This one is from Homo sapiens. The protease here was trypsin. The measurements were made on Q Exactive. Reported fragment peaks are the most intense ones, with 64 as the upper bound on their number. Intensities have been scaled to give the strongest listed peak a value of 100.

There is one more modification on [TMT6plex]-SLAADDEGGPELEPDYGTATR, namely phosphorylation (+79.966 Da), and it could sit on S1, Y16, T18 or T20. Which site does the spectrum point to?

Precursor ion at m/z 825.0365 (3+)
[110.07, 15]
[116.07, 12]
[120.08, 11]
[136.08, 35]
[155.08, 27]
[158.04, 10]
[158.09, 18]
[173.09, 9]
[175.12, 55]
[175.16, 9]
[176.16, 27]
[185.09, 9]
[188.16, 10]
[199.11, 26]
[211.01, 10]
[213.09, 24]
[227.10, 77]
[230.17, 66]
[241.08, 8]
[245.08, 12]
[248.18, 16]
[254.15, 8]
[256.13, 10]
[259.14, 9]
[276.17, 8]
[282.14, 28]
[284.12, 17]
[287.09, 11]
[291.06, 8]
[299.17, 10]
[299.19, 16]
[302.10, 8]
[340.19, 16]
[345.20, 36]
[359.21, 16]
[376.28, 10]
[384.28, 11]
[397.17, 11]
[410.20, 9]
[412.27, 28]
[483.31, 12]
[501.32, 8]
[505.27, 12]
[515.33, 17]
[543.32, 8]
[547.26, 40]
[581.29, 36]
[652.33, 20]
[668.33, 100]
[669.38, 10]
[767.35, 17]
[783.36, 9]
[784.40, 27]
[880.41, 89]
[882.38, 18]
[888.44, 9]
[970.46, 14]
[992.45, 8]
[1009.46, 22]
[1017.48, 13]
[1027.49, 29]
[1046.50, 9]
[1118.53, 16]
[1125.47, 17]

It is S1, and not Y16, that fits b3 at 581.29, y6 at 668.33 and y8 at 880.41. The evidence from b3 at 581.29, y6 at 668.33 and y8 at 880.41 fits S1 and not T18. The evidence from b3 at 581.29, y6 at 668.33 and y8 at 880.41 fits S1 and not T20. The peptide is [TMT6plex]-S[Phospho]LAADDEGGPELEPDYGTATR; the site is S1.

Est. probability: 0.99
Ion assignments:
136.08 → imm. Y
155.08 → int GP
158.09 → y1-NH3
173.09 → int TA
175.12 → y1
185.09 → int PD-CO
199.11 → int PE-CO
213.09 → int PD
227.10 → int PE
230.17 → tag ion
245.08 → int DE
259.14 → y2-NH3
276.17 → y2
284.12 → int GPE
302.10 → int ADD
340.19 → int PEL
397.17 → b1
412.27 → b2-H3PO4
483.31 → b3-H3PO4
505.27 → y5
581.29 → b3
652.33 → b4
668.33 → y6
767.35 → b5
783.36 → y7
784.40 → b6-H3PO4
880.41 → y8
882.38 → b6
970.46 → b8-H3PO4
1009.46 → y9
1027.49 → b9-H3PO4
1125.47 → b9